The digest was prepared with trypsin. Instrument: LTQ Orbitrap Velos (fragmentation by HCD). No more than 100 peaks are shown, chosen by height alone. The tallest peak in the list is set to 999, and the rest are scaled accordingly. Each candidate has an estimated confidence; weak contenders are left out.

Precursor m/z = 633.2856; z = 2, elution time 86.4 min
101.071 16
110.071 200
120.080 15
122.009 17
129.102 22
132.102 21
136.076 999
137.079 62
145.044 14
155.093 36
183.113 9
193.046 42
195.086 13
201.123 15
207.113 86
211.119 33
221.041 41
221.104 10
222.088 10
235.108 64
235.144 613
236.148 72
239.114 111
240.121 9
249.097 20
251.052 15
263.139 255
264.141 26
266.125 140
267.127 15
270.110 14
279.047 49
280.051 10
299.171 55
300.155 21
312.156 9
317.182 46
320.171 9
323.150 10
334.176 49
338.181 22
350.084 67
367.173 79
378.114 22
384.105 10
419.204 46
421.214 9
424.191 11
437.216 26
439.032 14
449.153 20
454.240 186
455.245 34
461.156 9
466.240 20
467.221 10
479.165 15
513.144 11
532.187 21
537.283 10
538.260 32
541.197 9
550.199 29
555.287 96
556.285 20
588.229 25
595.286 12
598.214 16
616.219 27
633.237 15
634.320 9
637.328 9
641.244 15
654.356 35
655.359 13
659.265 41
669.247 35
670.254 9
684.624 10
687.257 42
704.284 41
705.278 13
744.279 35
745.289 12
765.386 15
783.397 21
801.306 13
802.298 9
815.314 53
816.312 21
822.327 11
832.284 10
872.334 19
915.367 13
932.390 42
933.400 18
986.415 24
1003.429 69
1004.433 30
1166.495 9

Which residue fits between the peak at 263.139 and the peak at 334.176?
The residue matching the gap of 71.037 is alanine (A), residue mass 71.037.

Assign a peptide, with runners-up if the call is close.
  VYAC[+45.9877]EVTHQGL (0.99)

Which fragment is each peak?
101.071 (imm(Q)) | 110.071 (imm(H)) | 132.102 (y1) | 136.076 (imm(Y)) | 137.079 (imm(Y) isotope) | 183.113 (VT-18 internal) | 193.046 (AC[+45.9877]-28 internal) | 201.123 (VT internal) | 207.113 (YA-28 internal) | 211.119 (TH-28 internal) | 221.041 (AC[+45.9877] internal) | 221.104 (TH-18 internal) | 235.108 (YA internal) | 235.144 (a2) | 236.148 (a2 isotope) | 239.114 (TH internal) | 251.052 (C[+45.9877]E-28 internal) | 263.139 (b2) | 264.141 (b2 isotope) | 266.125 (HQ internal) | 267.127 (HQ internal isotope) | 279.047 (C[+45.9877]E internal) | 280.051 (C[+45.9877]E internal isotope) | 299.171 (y3-18) | 300.155 (y3-17) | 317.182 (y3) | 320.171 (VTH-18 internal) | 334.176 (b3) | 338.181 (VTH internal) | 350.084 (AC[+45.9877]E internal) | 367.173 (THQ internal) | 378.114 (C[+45.9877]EV internal) | 384.105 (YAC[+45.9877] internal) | 424.191 (THQG internal) | 437.216 (y4-17) | 449.153 (AC[+45.9877]EV internal) | 454.240 (y4) | 455.245 (y4 isotope) | 466.240 (VTHQ internal) | 467.221 (EVTH internal) | 479.165 (C[+45.9877]EVT internal) | 513.144 (YAC[+45.9877]E internal) | 538.260 (y5-17) | 555.287 (y5) | 637.328 (y6-17) | 654.356 (y6) | 655.359 (y6 isotope) | 765.386 (y7-18) | 783.397 (y7) | 915.367 (y8-17) | 932.390 (y8) | 933.400 (y8 isotope) | 1003.429 (y9) | 1004.433 (y9 isotope) | 1166.495 (y10)